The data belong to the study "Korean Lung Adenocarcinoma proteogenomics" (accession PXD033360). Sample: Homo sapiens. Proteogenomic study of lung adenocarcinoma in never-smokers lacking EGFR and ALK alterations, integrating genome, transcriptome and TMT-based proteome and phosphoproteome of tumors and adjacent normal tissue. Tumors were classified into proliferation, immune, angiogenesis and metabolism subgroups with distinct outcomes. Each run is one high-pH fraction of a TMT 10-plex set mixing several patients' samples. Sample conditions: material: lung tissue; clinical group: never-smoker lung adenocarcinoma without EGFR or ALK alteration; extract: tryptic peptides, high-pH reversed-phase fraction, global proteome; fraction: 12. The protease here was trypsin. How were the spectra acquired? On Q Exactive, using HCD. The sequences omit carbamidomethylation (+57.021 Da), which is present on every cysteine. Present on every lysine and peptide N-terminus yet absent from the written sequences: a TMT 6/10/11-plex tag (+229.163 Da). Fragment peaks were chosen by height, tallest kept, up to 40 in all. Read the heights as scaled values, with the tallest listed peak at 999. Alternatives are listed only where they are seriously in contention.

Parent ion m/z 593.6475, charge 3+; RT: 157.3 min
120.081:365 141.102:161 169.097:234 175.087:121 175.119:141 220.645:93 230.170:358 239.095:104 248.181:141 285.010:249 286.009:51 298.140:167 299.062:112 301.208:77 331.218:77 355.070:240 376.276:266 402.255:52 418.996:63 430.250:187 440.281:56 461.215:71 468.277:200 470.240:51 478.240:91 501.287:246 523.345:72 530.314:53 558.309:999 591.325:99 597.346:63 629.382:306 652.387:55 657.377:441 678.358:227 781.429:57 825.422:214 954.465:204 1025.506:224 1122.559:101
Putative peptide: AEAGVPAEFSIW[Oxidation]TR
Confidence in the match: 75%
Measured neutral mass: 1777.921 Da
Annotation:
120.081 365 Imm-F
141.102 161 int. PA-CO
169.097 234 int. PA
175.087 121 none
175.119 141 y1+
220.645 93 none
230.170 358 intact tag
239.095 104 none
248.181 141 none
285.010 249 none
286.009 51 none
298.140 167 int. PAE
299.062 112 none
301.208 77 b1+
331.218 77 none
355.070 240 none
376.276 266 none
402.255 52 a2+
418.996 63 none
430.250 187 b2+
440.281 56 none
461.215 71 y3-NH3+
468.277 200 none
470.240 51 none
478.240 91 y3+
501.287 246 b3+
523.345 72 none
530.314 53 a4+
558.309 999 b4+
591.325 99 y4+
597.346 63 none
629.382 306 a5+
652.387 55 none
657.377 441 b5+
678.358 227 y5+
781.429 57 none
825.422 214 y6+
954.465 204 y7+
1025.506 224 y8+
1122.559 101 y9+